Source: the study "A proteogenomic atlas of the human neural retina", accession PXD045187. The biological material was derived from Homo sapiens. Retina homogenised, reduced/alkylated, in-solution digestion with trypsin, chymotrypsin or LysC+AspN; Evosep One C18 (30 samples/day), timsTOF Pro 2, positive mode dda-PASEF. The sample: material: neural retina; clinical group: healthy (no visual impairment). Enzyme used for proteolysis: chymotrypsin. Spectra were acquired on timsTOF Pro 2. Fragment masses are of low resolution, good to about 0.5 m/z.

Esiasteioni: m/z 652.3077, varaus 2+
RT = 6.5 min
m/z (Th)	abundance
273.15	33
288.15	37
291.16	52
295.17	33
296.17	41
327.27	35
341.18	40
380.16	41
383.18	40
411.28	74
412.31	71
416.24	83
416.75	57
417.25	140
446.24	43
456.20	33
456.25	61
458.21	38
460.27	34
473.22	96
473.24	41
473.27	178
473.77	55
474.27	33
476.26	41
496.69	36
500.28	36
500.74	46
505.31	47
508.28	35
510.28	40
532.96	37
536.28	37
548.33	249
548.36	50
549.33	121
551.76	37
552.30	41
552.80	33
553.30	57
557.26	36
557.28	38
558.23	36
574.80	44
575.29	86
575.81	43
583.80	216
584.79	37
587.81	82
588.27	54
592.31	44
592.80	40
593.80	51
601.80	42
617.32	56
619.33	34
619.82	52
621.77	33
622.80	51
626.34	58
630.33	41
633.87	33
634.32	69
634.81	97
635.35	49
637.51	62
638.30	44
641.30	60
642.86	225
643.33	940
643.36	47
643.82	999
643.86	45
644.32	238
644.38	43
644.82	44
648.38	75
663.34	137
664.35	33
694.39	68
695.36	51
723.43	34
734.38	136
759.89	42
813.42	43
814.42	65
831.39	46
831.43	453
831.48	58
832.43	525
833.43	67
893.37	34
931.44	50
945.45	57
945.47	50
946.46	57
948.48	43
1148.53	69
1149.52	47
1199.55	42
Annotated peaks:
y3	411.28
y4	548.33
y5	663.34
y6	734.38
y7	831.43
y7++	416.24
y8	945.45
y11++	587.81
b3	288.15
b5	473.22
b7	641.30
b9	893.37
b11	1148.53
y7-H2O	813.42
y7-NH3	814.42
b4-H2O	341.18
b5-NH3	456.25
b6-NH3	553.30
precursor-H2O++	643.33
y5 13C	664.35
b11 13C	1149.52
Ranked matches: {"EASANPADHRVH": 0.99}
Modified residues: none
Calculated monoisotopic mass: 1302.6065 Da
Precursor mass error: -4.3 ppm
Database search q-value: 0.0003
Source protein: PITH domain-containing protein 1 (PITHD1, Q9GZP4)
Residues: 190-201
Taxon: Homo sapiens
Neutral mass: 1302.601 Da